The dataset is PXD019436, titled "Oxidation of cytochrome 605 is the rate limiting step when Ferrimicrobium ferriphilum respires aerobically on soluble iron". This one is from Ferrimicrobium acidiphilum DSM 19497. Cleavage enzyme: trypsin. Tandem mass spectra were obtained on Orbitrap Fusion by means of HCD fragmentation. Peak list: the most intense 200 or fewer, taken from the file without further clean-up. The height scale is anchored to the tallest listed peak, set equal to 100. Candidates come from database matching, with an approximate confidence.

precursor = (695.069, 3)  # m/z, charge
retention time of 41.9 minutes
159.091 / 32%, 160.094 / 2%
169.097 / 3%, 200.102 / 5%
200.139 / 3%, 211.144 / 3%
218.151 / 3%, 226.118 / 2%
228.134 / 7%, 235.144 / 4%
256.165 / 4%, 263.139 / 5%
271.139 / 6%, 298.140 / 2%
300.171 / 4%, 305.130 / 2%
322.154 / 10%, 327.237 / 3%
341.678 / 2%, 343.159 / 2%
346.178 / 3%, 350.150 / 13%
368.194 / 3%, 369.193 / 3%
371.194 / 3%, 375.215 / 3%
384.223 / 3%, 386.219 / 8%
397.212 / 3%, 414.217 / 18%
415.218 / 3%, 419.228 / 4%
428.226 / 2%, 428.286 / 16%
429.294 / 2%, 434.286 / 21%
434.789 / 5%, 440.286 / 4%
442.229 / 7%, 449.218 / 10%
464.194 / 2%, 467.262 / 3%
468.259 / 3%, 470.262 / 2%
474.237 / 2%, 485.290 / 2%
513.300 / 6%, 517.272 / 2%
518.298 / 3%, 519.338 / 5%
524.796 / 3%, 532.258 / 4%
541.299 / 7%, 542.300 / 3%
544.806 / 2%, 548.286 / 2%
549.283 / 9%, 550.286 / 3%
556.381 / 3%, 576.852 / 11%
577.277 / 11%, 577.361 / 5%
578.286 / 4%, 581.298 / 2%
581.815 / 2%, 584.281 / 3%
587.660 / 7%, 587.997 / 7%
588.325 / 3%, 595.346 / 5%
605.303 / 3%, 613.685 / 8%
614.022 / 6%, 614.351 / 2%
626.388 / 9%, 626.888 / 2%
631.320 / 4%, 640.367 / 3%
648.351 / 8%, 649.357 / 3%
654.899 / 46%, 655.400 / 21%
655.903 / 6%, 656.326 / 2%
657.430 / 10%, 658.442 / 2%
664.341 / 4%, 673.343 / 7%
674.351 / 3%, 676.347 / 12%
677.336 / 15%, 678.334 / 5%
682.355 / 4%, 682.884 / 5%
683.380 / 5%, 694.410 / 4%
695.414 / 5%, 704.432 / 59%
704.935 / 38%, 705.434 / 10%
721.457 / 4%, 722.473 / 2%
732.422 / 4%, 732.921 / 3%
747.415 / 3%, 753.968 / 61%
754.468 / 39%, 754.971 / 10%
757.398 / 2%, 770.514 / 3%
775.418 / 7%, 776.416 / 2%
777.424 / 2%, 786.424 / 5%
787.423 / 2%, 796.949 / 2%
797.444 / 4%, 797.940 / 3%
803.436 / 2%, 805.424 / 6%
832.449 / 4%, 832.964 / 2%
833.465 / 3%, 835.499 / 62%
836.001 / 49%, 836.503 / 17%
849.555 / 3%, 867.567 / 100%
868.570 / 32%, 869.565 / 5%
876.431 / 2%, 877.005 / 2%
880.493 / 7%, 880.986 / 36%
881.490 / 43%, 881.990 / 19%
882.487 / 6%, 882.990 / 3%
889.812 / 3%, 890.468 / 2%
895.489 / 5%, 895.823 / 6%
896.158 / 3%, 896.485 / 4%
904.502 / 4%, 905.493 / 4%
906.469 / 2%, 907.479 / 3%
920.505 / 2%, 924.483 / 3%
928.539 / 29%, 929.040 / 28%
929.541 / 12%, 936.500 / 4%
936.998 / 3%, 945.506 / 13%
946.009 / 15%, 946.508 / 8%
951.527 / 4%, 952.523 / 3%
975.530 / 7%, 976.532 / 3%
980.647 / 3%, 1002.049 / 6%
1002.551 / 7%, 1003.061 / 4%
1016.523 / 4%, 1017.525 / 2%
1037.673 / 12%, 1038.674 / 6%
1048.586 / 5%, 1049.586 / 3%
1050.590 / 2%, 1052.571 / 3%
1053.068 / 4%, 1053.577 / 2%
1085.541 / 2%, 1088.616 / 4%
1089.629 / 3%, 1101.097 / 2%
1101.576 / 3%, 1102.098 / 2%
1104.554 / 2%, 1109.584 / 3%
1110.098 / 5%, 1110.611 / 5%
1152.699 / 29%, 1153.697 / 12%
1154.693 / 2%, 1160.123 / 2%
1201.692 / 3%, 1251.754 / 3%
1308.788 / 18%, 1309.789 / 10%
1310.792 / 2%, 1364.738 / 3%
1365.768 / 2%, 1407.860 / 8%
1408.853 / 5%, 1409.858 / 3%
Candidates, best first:
#1 GGIWYVVGVN(+0.98)GLPITKPLAK | 0.99
Mods: deamidation on N10; Formula: C100H159N23O25; Monoisotopic mass: 2082.1877 Da; Intensity explained: 64%; Cleavages seen: 15 of 19; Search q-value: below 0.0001; Protein match: Lipoprotein (FEAC_11300, A0A0D8FY41); Residues: 193-212; Protein's organism: Ferrimicrobium acidiphilum; Measured neutral mass: 2082.185 Da; Residues whose order the peaks leave open: G1-I3, P17-L18, A19-K20
Peak assignments:
y8	867.567
y16²⁺	835.499
y15²⁺	753.968
y14²⁺	704.432
y16²⁺+i	836.001
y13²⁺	654.899
y15²⁺+i	754.468
y14²⁺+i	704.935
imm(W)	159.091
y8+i	868.570
y17²⁺	928.539
y11	1152.699
y17²⁺+i	929.040
y8²⁺	434.286
y13²⁺+i	655.400
y13	1308.788
b4	414.217
y16²⁺+2i	836.503
y4	428.286
WY internal	350.150
b6	676.347
y17²⁺+2i	929.541
y10	1037.673
y11+i	1153.697
b5	577.277
y11²⁺	576.852
y6	657.430
WY-CO internal	322.154
y15²⁺+2i	754.971
y13+i	1309.789
y14²⁺+2i	705.434
WYV internal	449.218
a5	549.283
y12²⁺	626.388
y14	1407.860
a4	386.219
a6	648.351
b7	775.418
b3	228.134
y10+i	1038.674
y13²⁺+2i	655.903
y8²⁺+i	434.789
y10²⁺	519.338
YV internal	263.139
y14+i	1408.853
PITK internal	440.286
IW internal	300.171
VVG internal	256.165
YVVG internal	419.228
YV-CO internal	235.144
y7	770.514
y5	556.381
a3	200.139
b4+i	415.218
y9	980.647
a5+i	550.286
a6+i	649.357
LP internal	211.144
y8-H2O	849.555
a7	747.415
y2	218.151
VGVN(+0.98) internal	371.194
y14+2i	1409.858
b11-H2O	1085.541
b7-H2O	757.398
y11+2i	1154.693
imm(W)+i	160.094
y4+i	429.294
y13+2i	1310.792
WYVV internal	548.286
b7+i	776.416
b7+2i	777.424
y12²⁺+i	626.888